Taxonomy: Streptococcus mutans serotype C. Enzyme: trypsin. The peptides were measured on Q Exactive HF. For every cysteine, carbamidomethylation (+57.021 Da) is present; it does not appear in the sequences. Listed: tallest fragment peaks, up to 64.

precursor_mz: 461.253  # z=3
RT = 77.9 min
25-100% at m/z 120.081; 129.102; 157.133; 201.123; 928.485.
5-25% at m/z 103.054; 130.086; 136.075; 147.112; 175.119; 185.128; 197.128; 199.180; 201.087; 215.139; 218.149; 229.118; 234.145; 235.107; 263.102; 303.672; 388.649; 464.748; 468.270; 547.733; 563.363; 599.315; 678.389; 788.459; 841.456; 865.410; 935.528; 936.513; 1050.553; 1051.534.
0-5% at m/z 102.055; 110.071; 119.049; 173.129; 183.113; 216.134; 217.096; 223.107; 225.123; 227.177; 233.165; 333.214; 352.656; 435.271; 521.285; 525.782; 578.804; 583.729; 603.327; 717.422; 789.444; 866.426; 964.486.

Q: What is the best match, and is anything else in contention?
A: AIFDFAIRDVSK (0.99)

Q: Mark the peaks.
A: 120.081 [F immonium], 129.102 [y1-H2O], 130.086 [y1-NH3], 147.112 [y1], 157.133 [a2], 185.128 [b2], 216.134 [y2-H2O], 234.145 [y2], 235.107 [internal FD-CO], 263.102 [internal FD], 333.214 [y3], 468.270 [y8 2+], 525.782 [y9 2+], 599.315 [y10 2+], 717.422 [y6], 788.459 [y7], 935.528 [y8], 1050.553 [y9]
Likely co-fragmented peptide: LLDISYDKFIR (3+), giving 175.119 [y1], 227.177 [b2], 435.271 [y3], 563.363 [y4], 678.389 [y5], 841.456 [y6], 928.485 [y7]